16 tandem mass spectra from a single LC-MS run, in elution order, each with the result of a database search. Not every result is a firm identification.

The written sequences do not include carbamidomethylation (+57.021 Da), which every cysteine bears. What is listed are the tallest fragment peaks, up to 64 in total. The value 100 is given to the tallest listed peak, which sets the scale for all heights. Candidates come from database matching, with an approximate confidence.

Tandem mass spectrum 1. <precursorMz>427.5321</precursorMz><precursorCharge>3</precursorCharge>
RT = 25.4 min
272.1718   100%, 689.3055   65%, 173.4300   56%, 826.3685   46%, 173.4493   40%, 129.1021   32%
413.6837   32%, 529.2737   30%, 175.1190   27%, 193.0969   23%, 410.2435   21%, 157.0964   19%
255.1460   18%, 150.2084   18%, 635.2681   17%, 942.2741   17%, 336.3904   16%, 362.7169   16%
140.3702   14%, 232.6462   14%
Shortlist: {"PSGGGVHCQEPR": 0.90}
Explained intensity: 54% | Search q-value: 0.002 | Organism: Mus musculus
Annotated peaks: 157.0964 is a2; 175.1190 is y1; 255.1460 is y2-NH3; 272.1718 is y2; 413.6837 is y6++; 529.2737 is y4; 689.3055 is y5; 826.3685 is y6

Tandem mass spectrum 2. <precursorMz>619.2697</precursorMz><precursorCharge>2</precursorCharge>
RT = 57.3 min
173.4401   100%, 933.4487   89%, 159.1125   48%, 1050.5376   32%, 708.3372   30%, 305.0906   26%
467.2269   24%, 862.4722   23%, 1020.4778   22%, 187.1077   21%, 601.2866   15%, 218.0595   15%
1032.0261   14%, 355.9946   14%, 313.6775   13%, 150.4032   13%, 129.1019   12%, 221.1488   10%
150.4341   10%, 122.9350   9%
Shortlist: {"CGSPQDSLMSR": 0.75, "other": 0.25}
Annotated peaks: 218.0595 is b2; 305.0906 is b3; 467.2269 is y8++; 708.3372 is y6; 933.4487 is y8; 1020.4778 is y9

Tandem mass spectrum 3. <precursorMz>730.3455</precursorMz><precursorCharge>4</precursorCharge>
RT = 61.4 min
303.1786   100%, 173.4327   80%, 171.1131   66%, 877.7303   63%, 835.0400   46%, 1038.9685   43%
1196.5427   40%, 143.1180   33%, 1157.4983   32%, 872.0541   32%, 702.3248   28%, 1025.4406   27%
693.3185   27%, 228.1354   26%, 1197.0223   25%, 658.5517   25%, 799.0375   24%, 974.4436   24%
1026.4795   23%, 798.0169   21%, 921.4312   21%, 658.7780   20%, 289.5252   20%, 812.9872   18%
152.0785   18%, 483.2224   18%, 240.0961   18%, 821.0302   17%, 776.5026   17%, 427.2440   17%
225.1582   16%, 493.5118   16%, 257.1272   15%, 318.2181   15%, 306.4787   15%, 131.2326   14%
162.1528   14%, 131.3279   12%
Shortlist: {"VAVQQSEVCEDRIPGNVDQSCKDQR via the M+1 peak": 0.90}
Explained intensity: 35% | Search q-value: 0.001 | Organism: Mus musculus
Annotated peaks: 143.1180 is a2; 171.1131 is b2; 303.1786 is y2; 483.2224 is internal PGNVD; 693.3185 is y12-H2O++; 702.3248 is y12++; 921.4312 is y7; 1038.9685 is y17++; 1196.5427 is y20++

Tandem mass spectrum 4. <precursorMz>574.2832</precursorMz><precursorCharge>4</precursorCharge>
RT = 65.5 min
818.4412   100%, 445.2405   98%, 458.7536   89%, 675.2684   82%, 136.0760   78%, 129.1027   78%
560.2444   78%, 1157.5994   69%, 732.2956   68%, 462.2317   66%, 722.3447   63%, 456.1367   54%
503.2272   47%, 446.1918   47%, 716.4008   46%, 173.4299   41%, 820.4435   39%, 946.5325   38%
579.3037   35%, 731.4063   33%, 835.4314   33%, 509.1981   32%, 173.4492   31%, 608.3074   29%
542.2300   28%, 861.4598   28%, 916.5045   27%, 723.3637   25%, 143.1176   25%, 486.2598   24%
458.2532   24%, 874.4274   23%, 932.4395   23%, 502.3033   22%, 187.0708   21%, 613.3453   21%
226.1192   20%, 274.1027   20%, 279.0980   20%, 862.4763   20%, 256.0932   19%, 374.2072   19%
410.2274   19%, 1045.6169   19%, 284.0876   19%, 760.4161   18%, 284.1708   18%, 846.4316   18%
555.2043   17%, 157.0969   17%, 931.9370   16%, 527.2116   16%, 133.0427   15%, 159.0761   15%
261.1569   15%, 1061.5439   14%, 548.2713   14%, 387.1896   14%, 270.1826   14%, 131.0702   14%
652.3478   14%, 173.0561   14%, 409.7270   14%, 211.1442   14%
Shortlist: {"RSSDGGDGEGSELVKPLYPSNK via the M+2 peak": 0.99}
Explained intensity: 46% | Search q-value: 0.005 | Organism: Mus musculus
Annotated peaks: 129.1027 is y1-H2O; 136.0760 is imm Y; 256.0932 is internal EGS-H2O; 261.1569 is y2; 274.1027 is internal EGS; 374.2072 is internal PLY; 387.1896 is internal GSEL; 409.7270 is y7++; 410.2274 is y7++ isotope; 445.2405 is y4; 446.1918 is b4; 502.3033 is internal KPLY; 503.2272 is b5; 542.2300 is b6-H2O; 560.2444 is b6; 608.3074 is y5; 675.2684 is b7; 716.4008 is y13++; 732.2956 is b8; 818.4412 is y7; 946.5325 is y8; 1045.6169 is y9

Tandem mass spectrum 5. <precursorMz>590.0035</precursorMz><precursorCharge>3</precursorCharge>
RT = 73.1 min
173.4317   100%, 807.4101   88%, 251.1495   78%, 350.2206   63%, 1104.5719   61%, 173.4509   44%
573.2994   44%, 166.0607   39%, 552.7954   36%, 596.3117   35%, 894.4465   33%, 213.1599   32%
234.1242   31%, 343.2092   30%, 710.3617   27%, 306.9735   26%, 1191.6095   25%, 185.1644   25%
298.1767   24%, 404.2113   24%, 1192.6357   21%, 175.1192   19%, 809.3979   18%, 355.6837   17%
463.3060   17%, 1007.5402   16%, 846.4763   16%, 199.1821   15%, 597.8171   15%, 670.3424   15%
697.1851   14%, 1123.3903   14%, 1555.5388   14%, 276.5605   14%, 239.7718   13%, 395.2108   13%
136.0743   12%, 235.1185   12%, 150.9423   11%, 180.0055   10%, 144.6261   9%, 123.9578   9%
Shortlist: {"IHVLLSPLSPHTEPAR via the M+1 peak": 0.99}
Explained intensity: 61% | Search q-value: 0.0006 | Organism: Mus musculus
Annotated peaks: 175.1192 is y1; 185.1644 is internal VL-CO; 213.1599 is internal VL; 235.1185 is internal PH; 251.1495 is b2; 298.1767 is internal LSP; 343.2092 is y3; 350.2206 is b3; 355.6837 is y6++; 395.2108 is y7-H2O++; 404.2113 is y7++; 463.3060 is b4; 552.7954 is y10++; 573.2994 is y5; 596.3117 is y11++; 710.3617 is y6; 807.4101 is y7; 894.4465 is y8; 1007.5402 is y9; 1104.5719 is y10; 1191.6095 is y11

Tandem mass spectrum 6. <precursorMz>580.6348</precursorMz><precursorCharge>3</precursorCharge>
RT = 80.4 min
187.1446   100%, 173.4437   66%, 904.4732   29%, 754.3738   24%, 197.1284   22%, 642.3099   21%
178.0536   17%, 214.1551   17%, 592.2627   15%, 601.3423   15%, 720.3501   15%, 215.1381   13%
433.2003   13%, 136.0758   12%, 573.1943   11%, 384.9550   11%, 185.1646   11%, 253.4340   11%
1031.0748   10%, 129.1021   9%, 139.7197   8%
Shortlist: {"TLQISYEALKDENSK via the M+1 peak": 0.90}
Explained intensity: 58% | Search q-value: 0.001 | Organism: Mus musculus
Annotated peaks: 129.1021 is y1-H2O; 136.0758 is imm Y; 187.1446 is a2; 197.1284 is b2-H2O; 215.1381 is b2; 592.2627 is y5; 642.3099 is y11++; 720.3501 is y6; 754.3738 is y13-NH3++; 904.4732 is y8

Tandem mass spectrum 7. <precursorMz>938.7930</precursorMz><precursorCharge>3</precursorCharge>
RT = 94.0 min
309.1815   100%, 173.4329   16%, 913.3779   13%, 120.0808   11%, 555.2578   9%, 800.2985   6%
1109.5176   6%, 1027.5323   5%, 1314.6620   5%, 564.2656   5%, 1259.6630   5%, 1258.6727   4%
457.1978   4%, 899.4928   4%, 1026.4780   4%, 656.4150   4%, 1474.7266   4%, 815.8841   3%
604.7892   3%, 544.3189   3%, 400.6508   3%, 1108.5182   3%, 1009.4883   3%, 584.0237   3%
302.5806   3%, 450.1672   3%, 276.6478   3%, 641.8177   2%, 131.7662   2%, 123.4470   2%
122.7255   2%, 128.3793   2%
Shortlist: {"HSQCSEAIITVLCGTEGAQDGLNKPK via the M+1 peak": 0.90}
Explained intensity: 27% | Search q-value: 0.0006 | Organism: Mus musculus
Annotated peaks: 400.6508 is b7++; 457.1978 is b8++; 555.2578 is b10-H2O++; 564.2656 is b10++; 604.7892 is b11-H2O++; 656.4150 is y6; 800.2985 is b7; 899.4928 is y8; 913.3779 is b8; 1026.4780 is b9; 1109.5176 is b10-H2O; 1314.6620 is y13

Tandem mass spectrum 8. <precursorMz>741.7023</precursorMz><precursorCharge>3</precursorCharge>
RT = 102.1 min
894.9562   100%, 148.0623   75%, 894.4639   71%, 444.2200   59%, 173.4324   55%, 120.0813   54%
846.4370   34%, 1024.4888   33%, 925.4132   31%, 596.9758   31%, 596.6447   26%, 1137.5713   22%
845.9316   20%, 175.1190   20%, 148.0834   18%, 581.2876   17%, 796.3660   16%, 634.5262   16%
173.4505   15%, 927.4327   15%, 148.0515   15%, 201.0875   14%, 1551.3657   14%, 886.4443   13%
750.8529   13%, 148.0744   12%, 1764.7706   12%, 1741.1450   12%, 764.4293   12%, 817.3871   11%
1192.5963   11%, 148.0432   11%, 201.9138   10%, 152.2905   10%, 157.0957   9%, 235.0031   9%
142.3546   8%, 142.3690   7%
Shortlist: {"EAFSPPNAGTLLVENTHPGDR via the M+1 peak": 0.99}
Explained intensity: 42% | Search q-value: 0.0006 | Organism: Mus musculus
Annotated peaks: 120.0813 is imm F; 175.1190 is y1; 201.0875 is b2; 444.2200 is y4; 581.2876 is y5; 796.3660 is y7; 845.9316 is y16++; 846.4370 is y16++ isotope; 894.4639 is y17++; 925.4132 is y8; 1024.4888 is y9; 1137.5713 is y10

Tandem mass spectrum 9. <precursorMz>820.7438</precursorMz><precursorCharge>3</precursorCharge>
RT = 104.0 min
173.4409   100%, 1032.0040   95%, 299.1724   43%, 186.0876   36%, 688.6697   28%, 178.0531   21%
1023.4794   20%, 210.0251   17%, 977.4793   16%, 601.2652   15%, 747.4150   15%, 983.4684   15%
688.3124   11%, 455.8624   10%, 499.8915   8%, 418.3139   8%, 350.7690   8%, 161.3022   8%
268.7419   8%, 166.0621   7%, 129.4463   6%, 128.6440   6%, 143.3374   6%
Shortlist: {"ANLVPPYQDSVGNKN(deam)DGGFPLTR": 0.70, "ANLVPPYQDSVGN(deam)KNDGGFPLTR": 0.10, "other": 0.20}
Organism: Mus musculus
Annotated peaks (best match): 186.0876 is b2; 299.1724 is b3; 601.2652 is internal PPYQD; 747.4150 is y7; 977.4793 is y9; 983.4684 is y18++; 1023.4794 is y19-NH3++; 1032.0040 is y19++

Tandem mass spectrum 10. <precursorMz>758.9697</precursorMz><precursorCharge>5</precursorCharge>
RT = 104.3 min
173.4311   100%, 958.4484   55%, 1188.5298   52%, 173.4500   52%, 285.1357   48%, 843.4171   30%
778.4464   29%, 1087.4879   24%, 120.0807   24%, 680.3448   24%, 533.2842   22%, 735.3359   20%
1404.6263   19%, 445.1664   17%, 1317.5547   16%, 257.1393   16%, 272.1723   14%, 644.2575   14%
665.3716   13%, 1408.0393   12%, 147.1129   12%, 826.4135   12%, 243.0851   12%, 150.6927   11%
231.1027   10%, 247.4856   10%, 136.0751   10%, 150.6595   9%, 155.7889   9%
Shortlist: {"FHCQAASDSSHKIPISNFEFGHDQATVLQNLYK via the M+1 peak": 0.60, "other": 0.40}
Annotated peaks: 120.0807 is imm F; 136.0751 is imm Y; 147.1129 is y1; 257.1393 is a2; 285.1357 is b2; 445.1664 is b3; 644.2575 is b5; 665.3716 is y5; 735.3359 is b13++; 778.4464 is y6

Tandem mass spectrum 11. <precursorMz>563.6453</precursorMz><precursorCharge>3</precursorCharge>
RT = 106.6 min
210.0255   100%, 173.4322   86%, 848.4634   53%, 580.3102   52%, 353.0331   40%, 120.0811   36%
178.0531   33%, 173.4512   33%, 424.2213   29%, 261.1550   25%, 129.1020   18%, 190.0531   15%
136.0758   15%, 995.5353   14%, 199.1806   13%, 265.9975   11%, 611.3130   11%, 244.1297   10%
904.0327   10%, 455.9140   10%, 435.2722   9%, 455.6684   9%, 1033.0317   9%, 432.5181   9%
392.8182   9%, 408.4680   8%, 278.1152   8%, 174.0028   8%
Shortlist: {"ILAHQLGDFIGVYNK via the M+1 peak": 0.90}
Explained intensity: 40% | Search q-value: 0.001 | Organism: Mus musculus
Annotated peaks: 120.0811 is imm F; 129.1020 is y1-H2O; 136.0758 is imm Y; 199.1806 is a2; 244.1297 is y2-NH3; 261.1550 is y2; 424.2213 is y3; 435.2722 is b4; 580.3102 is y5; 848.4634 is b8; 995.5353 is b9

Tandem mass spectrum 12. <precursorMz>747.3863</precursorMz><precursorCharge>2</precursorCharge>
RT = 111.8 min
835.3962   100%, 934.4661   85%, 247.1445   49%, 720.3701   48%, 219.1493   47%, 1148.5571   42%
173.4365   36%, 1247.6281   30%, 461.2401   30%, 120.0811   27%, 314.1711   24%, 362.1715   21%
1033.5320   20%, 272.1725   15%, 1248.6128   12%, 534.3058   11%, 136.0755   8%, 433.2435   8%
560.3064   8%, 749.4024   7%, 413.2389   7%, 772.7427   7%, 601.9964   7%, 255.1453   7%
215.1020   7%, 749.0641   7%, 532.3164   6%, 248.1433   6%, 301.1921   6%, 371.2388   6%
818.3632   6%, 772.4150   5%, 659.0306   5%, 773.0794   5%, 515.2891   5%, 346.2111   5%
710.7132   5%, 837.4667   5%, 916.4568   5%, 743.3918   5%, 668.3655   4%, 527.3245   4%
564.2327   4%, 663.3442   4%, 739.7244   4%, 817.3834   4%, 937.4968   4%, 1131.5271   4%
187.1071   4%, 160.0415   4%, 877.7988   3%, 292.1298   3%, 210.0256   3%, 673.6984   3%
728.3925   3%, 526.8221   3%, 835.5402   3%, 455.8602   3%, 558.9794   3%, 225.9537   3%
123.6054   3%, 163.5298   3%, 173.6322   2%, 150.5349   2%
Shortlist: {"VFVDVVN(deam)GEYVPR": 0.99}
Explained intensity: 77% | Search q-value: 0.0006 | Organism: Mus musculus
Annotated peaks: 120.0811 is imm F; 136.0755 is imm Y; 187.1071 is internal VD-CO; 215.1020 is internal VD; 219.1493 is a2; 247.1445 is b2; 255.1453 is y2-NH3; 272.1725 is y2; 314.1711 is internal VDV; 346.2111 is b3; 362.1715 is internal FVD; 371.2388 is y3; 413.2389 is internal VDVV; 433.2435 is a4; 461.2401 is b4; 532.3164 is a5; 534.3058 is y4; 560.3064 is b5; 663.3442 is y5; 720.3701 is y6; 817.3834 is y7-H2O; 818.3632 is y7-NH3; 835.3962 is y7; 916.4568 is y8-H2O; 934.4661 is y8; 1033.5320 is y9; 1131.5271 is y10-NH3; 1148.5571 is y10; 1247.6281 is y11

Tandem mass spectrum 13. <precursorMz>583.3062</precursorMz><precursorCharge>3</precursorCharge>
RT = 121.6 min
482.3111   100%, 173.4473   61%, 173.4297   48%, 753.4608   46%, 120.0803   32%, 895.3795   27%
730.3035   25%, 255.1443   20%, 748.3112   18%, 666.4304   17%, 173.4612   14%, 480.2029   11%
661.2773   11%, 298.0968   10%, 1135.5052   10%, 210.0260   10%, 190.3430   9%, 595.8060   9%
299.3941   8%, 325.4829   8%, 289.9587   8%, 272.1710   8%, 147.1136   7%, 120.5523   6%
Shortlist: {"HCTVYSFVSAIPLPR via the M+1 peak": 0.99}
Explained intensity: 62% | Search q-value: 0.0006 | Organism: Mus musculus
Annotated peaks: 120.0803 is imm F; 255.1443 is y2-NH3; 272.1710 is y2; 298.0968 is b2; 480.2029 is b4-H2O; 482.3111 is y4; 661.2773 is b5; 666.4304 is y6; 730.3035 is b6-H2O; 748.3112 is b6; 753.4608 is y7; 895.3795 is b7

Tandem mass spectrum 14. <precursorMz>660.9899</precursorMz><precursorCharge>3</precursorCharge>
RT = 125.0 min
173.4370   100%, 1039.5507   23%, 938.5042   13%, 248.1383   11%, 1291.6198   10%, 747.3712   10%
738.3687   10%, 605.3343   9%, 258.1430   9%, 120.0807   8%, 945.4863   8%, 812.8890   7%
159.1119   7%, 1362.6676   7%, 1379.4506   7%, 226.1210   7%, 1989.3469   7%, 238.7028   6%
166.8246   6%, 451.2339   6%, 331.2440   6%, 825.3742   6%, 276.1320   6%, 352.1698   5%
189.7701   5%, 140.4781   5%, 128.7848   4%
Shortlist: {"VSGLMMAN(deam)HTSISSLFER": 0.85, "other": 0.15}
Explained intensity: 35% | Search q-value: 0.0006 | Organism: Mus musculus
Annotated peaks: 120.0807 is imm F; 159.1119 is a2; 226.1210 is y3++; 451.2339 is y3; 738.3687 is y6; 747.3712 is y13++; 812.8890 is y14++; 938.5042 is y8; 1039.5507 is y9; 1291.6198 is y11; 1362.6676 is y12

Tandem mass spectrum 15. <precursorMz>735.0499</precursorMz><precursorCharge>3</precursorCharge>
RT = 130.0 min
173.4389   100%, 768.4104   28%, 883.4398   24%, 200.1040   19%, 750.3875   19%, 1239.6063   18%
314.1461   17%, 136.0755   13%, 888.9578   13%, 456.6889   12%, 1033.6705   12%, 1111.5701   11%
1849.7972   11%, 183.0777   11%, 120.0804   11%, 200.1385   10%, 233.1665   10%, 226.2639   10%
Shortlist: {"AQNLYLFLENIDHQQSLR via the M+1 peak": 0.90}
Explained intensity: 46% | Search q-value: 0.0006 | Organism: Mus musculus
Annotated peaks: 120.0804 is imm F; 136.0755 is imm Y; 183.0777 is b2-NH3; 200.1040 is b2; 314.1461 is b3; 750.3875 is y12++; 768.4104 is y6; 883.4398 is y7; 1239.6063 is y10

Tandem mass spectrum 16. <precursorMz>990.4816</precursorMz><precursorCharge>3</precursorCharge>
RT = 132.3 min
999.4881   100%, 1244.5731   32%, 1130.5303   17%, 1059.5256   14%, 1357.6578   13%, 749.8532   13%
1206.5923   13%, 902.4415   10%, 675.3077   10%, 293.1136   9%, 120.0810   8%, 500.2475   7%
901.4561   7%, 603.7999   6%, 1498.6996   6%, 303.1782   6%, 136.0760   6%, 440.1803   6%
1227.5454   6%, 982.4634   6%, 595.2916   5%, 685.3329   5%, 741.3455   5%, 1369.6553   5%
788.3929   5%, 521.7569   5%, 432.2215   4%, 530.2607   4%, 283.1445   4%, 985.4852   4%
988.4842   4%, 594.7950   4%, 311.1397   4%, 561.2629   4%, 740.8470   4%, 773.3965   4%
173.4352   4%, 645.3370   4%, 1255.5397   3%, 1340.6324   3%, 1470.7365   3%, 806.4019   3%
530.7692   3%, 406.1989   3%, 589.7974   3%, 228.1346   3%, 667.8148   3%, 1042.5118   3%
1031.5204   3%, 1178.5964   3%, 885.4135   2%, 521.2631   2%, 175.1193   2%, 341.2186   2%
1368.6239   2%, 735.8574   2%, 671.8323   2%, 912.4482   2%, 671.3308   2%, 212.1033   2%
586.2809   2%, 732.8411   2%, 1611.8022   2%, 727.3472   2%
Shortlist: unassigned

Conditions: The biological source of the sample is Mus musculus. Immunoprecipitation of SLX/SLXL1 from mouse testis lysate followed by mass spectrometry. Testes from wild type, Slx knockout, Slxl1 knockout and double knockout males were compared to identify interacting proteins. Experimental condition: material: testis lysate; treatment: SLX/SLXL1 antibody immunoprecipitation. The protease here was trypsin. Fragmented by HCD.